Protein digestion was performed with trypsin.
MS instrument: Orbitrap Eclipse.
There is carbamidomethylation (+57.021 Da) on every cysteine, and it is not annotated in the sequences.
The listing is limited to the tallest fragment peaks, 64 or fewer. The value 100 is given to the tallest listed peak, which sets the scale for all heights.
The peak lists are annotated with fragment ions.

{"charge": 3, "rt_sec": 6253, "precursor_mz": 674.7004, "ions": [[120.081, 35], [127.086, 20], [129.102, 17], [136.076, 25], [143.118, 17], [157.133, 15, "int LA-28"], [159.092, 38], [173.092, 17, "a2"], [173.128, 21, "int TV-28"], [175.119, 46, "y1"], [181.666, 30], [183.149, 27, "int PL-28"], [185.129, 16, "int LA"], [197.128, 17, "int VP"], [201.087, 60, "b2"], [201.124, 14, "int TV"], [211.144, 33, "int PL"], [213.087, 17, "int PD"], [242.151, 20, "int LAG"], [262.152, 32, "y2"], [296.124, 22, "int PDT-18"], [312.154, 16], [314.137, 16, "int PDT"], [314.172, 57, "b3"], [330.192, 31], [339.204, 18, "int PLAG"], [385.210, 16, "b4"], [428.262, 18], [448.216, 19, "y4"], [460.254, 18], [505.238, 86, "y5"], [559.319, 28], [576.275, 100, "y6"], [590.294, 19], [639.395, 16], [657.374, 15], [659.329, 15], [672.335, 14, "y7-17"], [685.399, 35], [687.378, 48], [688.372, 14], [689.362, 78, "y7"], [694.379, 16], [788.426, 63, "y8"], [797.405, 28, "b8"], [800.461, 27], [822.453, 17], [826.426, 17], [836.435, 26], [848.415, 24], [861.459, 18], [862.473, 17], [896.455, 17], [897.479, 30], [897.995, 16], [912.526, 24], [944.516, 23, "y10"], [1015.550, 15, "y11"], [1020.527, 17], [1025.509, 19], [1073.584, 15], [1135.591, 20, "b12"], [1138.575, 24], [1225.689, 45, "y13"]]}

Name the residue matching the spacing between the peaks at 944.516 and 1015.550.
For a gap of 71.034, the match is alanine (A), with residue mass 71.037.

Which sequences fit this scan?
* AELAPDTVPLAGVVLAGGESR | firm
Likely interfering peptide: ETAGERPIPSWLQVVGER, charge 3, m/z 675.35; its peaks: 460.254 = y4, 559.319 = y5, 687.378 = y6, 800.461 = y7